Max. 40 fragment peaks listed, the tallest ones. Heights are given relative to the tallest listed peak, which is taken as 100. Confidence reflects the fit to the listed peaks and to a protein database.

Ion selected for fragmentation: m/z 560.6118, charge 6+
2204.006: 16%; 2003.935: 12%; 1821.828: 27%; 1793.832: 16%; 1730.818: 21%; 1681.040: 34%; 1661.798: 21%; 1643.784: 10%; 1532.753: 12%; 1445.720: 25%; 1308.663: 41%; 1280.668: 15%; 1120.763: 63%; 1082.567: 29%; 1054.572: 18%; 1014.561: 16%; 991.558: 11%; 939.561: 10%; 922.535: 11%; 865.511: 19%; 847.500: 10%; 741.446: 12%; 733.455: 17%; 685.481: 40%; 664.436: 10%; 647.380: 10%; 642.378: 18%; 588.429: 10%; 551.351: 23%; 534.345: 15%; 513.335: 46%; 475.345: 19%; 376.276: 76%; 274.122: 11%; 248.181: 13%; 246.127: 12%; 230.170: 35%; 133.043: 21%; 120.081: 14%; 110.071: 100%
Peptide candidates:
  [TMT6plex]-LREFFC[Carbamidomethyl]PEHSEC[Carbamidomethyl]IC[Carbamidomethyl]HIC[Carbamidomethyl]LVEHK[TMT6plex] - 99%
Calculated mass: 3357.6285 Da; Precursor mass error: -0.4 ppm; Intensity explained: 62%
Ions assigned: y1 376.276; y2 513.335; y3 642.378; y4 741.446; y6 1014.561; b5 922.535; b6 1082.567; b8 1308.663; b9 1445.720; b10 1532.753; b11 1661.798; b12 1821.828; b11-H2O 1643.784; a6 1054.572; a8 1280.668; a12 1793.832; int C[Carbamidomethyl]I-CO 246.127; int C[Carbamidomethyl]I 274.122; immonium H 110.071; immonium F 120.081; immonium C(cam) 133.043; whole tag 230.170

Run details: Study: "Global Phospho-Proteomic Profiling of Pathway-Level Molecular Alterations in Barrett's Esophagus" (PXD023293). Sample from Homo sapiens. Cleaved with trypsin. Which instrument? Q Exactive HF-X. Where isotope peaks gave a fragment's charge, it was converted to its singly charged m/z.